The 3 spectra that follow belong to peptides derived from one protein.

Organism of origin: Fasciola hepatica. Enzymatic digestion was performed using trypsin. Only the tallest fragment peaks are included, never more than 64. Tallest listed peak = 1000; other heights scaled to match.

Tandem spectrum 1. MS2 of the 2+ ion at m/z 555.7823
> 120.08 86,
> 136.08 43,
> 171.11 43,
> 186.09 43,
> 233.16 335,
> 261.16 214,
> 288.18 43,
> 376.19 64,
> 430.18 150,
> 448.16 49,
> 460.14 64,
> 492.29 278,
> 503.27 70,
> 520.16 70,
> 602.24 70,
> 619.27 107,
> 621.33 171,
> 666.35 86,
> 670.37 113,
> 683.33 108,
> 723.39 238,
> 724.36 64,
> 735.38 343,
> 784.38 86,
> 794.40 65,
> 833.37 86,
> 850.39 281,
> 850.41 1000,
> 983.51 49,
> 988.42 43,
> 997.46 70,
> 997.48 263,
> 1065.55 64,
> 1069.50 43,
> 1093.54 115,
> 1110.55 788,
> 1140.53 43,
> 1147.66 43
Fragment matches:
  492.29 y4
  621.33 y5
  735.38 y6
  850.41 y7
  997.48 y8
  261.16 b2
  376.19 b3
  619.27 b5
  833.37 y7-NH3
  602.24 b5-NH3
  233.16 a2
  1110.55 precursor
  120.08 imm F
Peptide candidates: {"LFDNEGFLR": 0.99}

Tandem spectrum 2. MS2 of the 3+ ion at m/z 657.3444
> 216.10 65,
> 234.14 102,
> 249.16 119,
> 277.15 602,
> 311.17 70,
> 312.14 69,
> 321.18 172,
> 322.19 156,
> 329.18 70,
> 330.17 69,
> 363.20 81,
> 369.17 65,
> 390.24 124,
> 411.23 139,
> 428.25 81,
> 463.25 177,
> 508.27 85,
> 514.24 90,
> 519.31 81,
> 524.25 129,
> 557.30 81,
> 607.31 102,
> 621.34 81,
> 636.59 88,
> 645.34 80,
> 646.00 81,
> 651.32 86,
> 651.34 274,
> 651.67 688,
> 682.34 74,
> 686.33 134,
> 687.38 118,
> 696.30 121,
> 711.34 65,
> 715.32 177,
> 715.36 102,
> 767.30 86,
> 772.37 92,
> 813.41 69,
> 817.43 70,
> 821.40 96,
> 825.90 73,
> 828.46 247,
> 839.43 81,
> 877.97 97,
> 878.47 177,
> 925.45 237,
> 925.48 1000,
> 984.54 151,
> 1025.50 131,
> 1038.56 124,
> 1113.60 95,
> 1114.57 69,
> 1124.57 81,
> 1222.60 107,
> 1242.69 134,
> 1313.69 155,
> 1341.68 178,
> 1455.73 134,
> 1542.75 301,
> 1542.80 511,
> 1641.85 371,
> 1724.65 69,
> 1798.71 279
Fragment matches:
  234.14 y2
  321.18 y3
  519.31 y5
  828.46 y8
  984.54 y10
  1113.60 y11
  557.30 y11(2+)
  1341.68 y13
  1455.73 y14
  1542.80 y15
  1641.85 y16
  877.97 y17(2+)
  329.18 b3
  428.25 b4
  311.17 b3-H2O
  411.23 b4-NH3
  839.43 b8-H2O
  1025.50 b10-H2O
  1124.57 b11-H2O
  682.34 b13-NH3(2+)
  651.34 precursor-H2O(3+)
  651.67 precursor-NH3(3+)
  878.47 y17(2+) iso1
Peptide candidates: {"QSIVSNVEEGVHTAVVSSK": 0.99}

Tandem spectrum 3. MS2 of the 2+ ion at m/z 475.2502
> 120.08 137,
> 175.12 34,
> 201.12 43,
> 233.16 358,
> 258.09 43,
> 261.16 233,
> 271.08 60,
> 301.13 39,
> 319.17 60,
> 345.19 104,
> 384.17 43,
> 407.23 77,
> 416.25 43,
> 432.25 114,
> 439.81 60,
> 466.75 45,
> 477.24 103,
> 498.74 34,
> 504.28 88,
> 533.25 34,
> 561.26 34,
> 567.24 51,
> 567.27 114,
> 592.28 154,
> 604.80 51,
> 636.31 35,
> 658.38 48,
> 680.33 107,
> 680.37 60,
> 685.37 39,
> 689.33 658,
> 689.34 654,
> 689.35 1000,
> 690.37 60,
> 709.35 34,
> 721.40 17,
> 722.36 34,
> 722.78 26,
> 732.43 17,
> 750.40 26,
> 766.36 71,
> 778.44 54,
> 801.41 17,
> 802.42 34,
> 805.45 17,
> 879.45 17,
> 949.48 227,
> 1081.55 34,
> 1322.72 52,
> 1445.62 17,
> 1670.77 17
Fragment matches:
  319.17 y3
  432.25 y4
  592.28 y5
  689.34 y6
  802.42 y7
  261.16 b2
  233.16 a2
  120.08 imm F
Peptide candidates: {"FLPC[+57.0215]LGSR": 0.99}

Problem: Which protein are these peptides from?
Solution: long-chain-fatty-acid--CoA ligase (D915_000766, A0A4E0RKK4).

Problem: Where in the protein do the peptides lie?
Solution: QSIVSNVEEGVHTAVVSSK (33-51), FLPCLGSR (75-82), LFDNEGFLR (499-507).

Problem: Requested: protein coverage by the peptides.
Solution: 5% of the protein: 36 of 683 residues.